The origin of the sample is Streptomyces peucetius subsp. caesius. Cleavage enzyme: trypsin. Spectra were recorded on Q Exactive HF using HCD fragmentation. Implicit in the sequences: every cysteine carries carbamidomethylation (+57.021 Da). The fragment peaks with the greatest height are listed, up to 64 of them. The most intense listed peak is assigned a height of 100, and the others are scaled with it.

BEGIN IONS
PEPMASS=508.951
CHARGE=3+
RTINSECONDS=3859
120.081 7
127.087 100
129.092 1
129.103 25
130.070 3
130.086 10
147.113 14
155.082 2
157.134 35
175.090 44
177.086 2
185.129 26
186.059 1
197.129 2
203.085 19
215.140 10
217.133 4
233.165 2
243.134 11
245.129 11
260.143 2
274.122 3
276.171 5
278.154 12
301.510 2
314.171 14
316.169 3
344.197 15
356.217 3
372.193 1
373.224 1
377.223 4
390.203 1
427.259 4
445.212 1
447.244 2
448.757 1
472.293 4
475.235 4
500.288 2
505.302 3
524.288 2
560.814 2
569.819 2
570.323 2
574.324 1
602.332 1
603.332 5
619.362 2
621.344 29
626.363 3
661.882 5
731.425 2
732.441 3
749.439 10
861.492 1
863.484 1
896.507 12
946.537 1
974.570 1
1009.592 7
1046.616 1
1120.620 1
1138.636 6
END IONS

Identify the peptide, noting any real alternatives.
AMALELFKPFVMK, firm

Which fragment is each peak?
147.113 y1
278.154 y2
377.223 y3
524.288 y4
621.344 y5
749.439 y6
896.507 y7
448.757 y7^2
1009.592 y8
505.302 y8^2
1138.636 y9
569.819 y9^2
626.363 y10^2
661.882 y11^2
203.085 b2
274.122 b3
129.103 y1-H2O
130.086 y1-NH3
260.143 y2-H2O
1120.620 y9-H2O
560.814 y9-H2O^2
175.090 a2
314.171 ALE internal
316.169 MAL internal
344.197 PFV internal
356.217 LEL internal
372.193 ELF-H2O internal
373.224 FKP internal
390.203 ELF internal
427.259 ALEL internal
445.212 MALE internal
472.293 KPFV internal
475.235 PFVM internal
120.081 imm F
570.323 y9^2 iso1

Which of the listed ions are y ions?
y1, y2, y3, y4, y5, y6, y7, y8, y9, y10 and y11.

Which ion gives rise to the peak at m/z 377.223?
m/z 377.223, ion y3, the last 3 residues (VMK), charge 1+.